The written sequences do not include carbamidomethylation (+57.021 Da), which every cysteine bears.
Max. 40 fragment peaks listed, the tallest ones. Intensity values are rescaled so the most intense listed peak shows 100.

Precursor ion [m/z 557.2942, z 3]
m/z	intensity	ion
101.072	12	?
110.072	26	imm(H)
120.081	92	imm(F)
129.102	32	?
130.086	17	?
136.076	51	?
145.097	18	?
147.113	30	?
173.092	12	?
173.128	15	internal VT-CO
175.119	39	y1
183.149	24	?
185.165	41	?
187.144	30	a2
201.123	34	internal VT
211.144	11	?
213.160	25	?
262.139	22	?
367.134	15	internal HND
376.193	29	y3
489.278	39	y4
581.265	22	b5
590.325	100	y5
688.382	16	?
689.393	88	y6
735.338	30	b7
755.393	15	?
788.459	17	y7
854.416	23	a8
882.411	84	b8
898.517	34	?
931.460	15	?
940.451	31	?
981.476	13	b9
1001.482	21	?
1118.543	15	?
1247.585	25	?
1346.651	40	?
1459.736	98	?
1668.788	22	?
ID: TIHNDPGFVVTLSNR (high)
Modifications: none
Molecular formula: C73H116N22O23
Theoretical neutral mass: 1668.8584 Da
Explained intensity: 53%
Cleavages seen: 8 of 14
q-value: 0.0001
Source protein: Ubiquitin carboxyl-terminal hydrolase 7 (usp7, A0A8M3B8A7)
Location: 830-844
Taxon: Danio rerio
Precursor neutral mass: 1668.861 Da
Order not shown by the fragments: T1-D5, P6-G7, S13-N14

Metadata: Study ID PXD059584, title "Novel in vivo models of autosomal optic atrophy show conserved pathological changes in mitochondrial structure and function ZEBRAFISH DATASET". Sampled organism(s): Danio rerio. Recorded for this sample: material: larval heads. Enzyme used for proteolysis: trypsin. Data acquired on Q Exactive. Fragment peaks have been charge-reduced to 1+ wherever their charge could be determined.